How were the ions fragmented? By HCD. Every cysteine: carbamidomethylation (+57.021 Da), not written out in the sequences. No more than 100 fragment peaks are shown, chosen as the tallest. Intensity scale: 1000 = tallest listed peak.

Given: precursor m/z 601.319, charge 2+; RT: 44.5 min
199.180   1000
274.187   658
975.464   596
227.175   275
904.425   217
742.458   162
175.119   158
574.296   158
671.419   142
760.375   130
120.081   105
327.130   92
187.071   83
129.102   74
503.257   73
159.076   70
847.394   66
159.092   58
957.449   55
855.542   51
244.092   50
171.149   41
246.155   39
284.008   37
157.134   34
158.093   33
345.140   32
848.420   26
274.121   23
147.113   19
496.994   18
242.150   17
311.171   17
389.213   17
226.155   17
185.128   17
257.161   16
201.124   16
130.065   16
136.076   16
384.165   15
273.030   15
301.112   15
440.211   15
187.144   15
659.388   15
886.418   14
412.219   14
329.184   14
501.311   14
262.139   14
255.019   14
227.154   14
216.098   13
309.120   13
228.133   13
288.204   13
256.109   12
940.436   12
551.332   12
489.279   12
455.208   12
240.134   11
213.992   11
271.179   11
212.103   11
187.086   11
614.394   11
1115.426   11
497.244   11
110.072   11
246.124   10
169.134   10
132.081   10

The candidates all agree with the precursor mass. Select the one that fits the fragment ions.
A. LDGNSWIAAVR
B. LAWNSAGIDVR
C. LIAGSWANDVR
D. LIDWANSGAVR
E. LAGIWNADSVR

LIAGSWANDVR, choice C. Matched b and y ions per candidate: 2 for A, 4 for B, 9 for C, 5 for D and 5 for E.

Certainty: 0.99
Assignments: 199.180 [a2] | 274.187 [y2] | 975.464 [y9] | 227.175 [b2] | 904.425 [y8] | 175.119 [y1] | 574.296 [y5] | 760.375 [y6] | 503.257 [y4] | 159.092 [imm(W)] | 957.449 [y9-H2O] | 157.134 [int IA-CO] | 158.093 [y1-NH3] | 242.150 [int IAG] | 389.213 [y3] | 185.128 [int IA] | 257.161 [y2-NH3] | 301.112 [int AND] | 886.418 [y8-H2O] | 329.184 [int IAGS] | 216.098 [int AGS]